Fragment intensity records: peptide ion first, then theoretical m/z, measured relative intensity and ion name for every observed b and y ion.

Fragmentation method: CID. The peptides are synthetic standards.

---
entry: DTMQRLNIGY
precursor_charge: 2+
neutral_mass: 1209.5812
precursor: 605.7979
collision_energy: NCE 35
MZ: [182.081, 217.082, 239.103, 348.122, 352.187, 430.208, 432.240, 466.230, 476.181, 486.750, 497.761, 515.261, 548.284, 579.314, 632.282, 735.415, 745.366, 859.409, 863.473, 972.493, 994.514, 1029.515]
height: [10, 2, 46, 1, 23, 10, 2, 13, 4, 62, 36, 57, 3, 11, 15, 16, 32, 56, 15, 100, 6, 26]
ann: ["y1", "b2", "y2", "b3", "y3", "b7++", "y7++", "y4", "b4", "b8++", "y8++", "b9++", "y9++", "y5", "b5", "y6", "b6", "b7", "y7", "b8", "y8", "b9"]

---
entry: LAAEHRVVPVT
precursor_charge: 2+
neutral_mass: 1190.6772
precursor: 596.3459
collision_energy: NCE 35
MZ: [316.187, 385.208, 389.222, 415.255, 438.756, 468.767, 487.283, 504.285, 514.324, 522.267, 536.817, 539.804, 670.425, 678.368, 777.437, 807.484, 876.505, 936.526, 1007.563, 1072.626]
height: [31, 1, 2, 4, 13, 1, 15, 9, 3, 13, 57, 2, 3, 3, 6, 7, 100, 2, 2, 1]
ann: ["y3", "b4", "b7++", "y4", "b8++", "y8++", "b9++", "y9++", "y5", "b5", "b10++", "y10++", "y6", "b6", "b7", "y7", "b8", "y8", "y9", "b10"]

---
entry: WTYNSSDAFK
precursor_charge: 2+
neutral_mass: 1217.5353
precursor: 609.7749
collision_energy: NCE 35
MZ: [288.134, 294.181, 365.218, 451.198, 466.211, 480.245, 565.241, 567.277, 652.273, 654.309, 768.352, 854.332, 925.369, 931.416, 1032.463, 1072.437]
height: [21, 9, 8, 1, 4, 6, 4, 13, 2, 16, 27, 4, 1, 100, 15, 4]
ann: ["b2", "y2", "y3", "b3", "y8++", "y4", "b4", "y5", "b5", "y6", "y7", "b7", "b8", "y8", "y9", "b9"]

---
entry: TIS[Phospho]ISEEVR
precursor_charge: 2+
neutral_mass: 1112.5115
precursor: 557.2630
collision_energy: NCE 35
MZ: [175.119, 215.139, 274.187, 382.137, 403.230, 450.197, 495.221, 506.739, 532.273, 582.253, 619.305, 711.296, 732.389, 840.339, 899.387, 939.407]
height: [5, 26, 10, 7, 6, 3, 2, 18, 12, 1, 61, 2, 13, 2, 100, 3]
ann: ["y1", "b2", "y2", "b3", "y3", "y7++", "b4", "y8++", "y4", "b5", "y5", "b6", "y6", "b7", "y7", "b8"]

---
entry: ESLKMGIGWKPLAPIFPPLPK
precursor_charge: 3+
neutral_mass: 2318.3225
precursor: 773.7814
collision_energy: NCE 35
MZ: [244.166, 295.154, 357.250, 408.718, 454.302, 458.261, 490.302, 501.758, 546.844, 551.355, 565.805, 589.301, 595.371, 614.331, 646.323, 659.418, 670.873, 698.424, 706.392, 752.458, 754.918, 759.407, 780.969, 811.508, 816.428, 837.511, 866.021, 884.995, 908.560, 931.542, 933.521, 979.598, 982.047, 995.589, 1002.508, 1038.589, 1052.131, 1087.116, 1092.682, 1095.647, 1130.603, 1189.734, 1317.829, 1411.777, 1768.982]
height: [6, 6, 1, 17, 9, 3, 7, 1, 2, 18, 1, 5, 32, 2, 3, 9, 2, 15, 12, 16, 12, 12, 5, 9, 5, 7, 10, 7, 100, 32, 3, 23, 5, 10, 25, 23, 2, 6, 6, 2, 22, 65, 2, 5, 1]
ann: ["y2", "b5++", "y3", "b8++", "y4", "b4", "y9++", "b9++", "y10++", "y5", "b10++", "b5", "y11++", "b11++", "b6", "y12++", "b12++", "y6", "b13++", "y13++", "b14++", "b7", "y14++", "y7", "b8", "y15++", "y16++", "b16++", "y8", "y17++", "b17++", "y9", "b18++", "y18++", "b9", "b19++", "y19++", "b20++", "y10", "y20++", "b10", "y11", "y12", "b13", "b16"]

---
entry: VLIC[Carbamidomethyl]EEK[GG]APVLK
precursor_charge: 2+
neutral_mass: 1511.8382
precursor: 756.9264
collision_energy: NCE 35
MZ: [213.160, 260.197, 326.244, 359.265, 456.318, 486.274, 514.293, 527.355, 529.271, 577.797, 594.308, 615.317, 627.332, 650.850, 683.874, 707.392, 744.360, 769.493, 898.536, 986.498, 1027.578, 1057.535, 1154.587, 1187.609, 1253.656, 1300.693, 1366.740]
height: [1, 14, 5, 3, 100, 5, 2, 50, 7, 1, 56, 10, 28, 79, 4, 16, 7, 26, 34, 26, 38, 55, 6, 42, 17, 11, 19]
ann: ["b2", "y2", "b3", "y3", "y4", "b4", "y8++", "y5", "b8++", "b9++", "y9++", "b5", "b10++", "y10++", "b11++", "y11++", "b6", "y6", "y7", "b7", "y8", "b8", "b9", "y9", "b10", "y10", "b11"]

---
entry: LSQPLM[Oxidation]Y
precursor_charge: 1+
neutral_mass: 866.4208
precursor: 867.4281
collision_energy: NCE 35
MZ: [329.117, 442.201, 539.253, 667.312, 686.354]
height: [9, 2, 100, 12, 24]
ann: ["y2", "y3", "y4", "y5", "b6"]

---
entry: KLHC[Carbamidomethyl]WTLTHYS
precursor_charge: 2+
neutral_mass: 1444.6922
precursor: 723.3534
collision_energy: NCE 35
MZ: [406.172, 507.220, 589.300, 602.764, 620.304, 659.306, 907.431, 939.487, 1040.535, 1067.462, 1177.594, 1204.520]
height: [20, 10, 100, 60, 20, 20, 10, 20, 40, 30, 10, 20]
ann: ["y3", "y4", "b9++", "y9++", "y5", "y10++", "y7", "b7", "b8", "y8", "b9", "y9"]

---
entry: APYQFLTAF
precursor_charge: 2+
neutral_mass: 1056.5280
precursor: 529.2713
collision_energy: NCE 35
MZ: [166.086, 237.123, 338.171, 451.255, 460.219, 598.324, 607.287, 720.372, 821.419, 892.456]
height: [40, 19, 23, 37, 4, 11, 4, 42, 23, 100]
ann: ["y1", "y2", "y3", "y4", "b4", "y5", "b5", "b6", "b7", "b8"]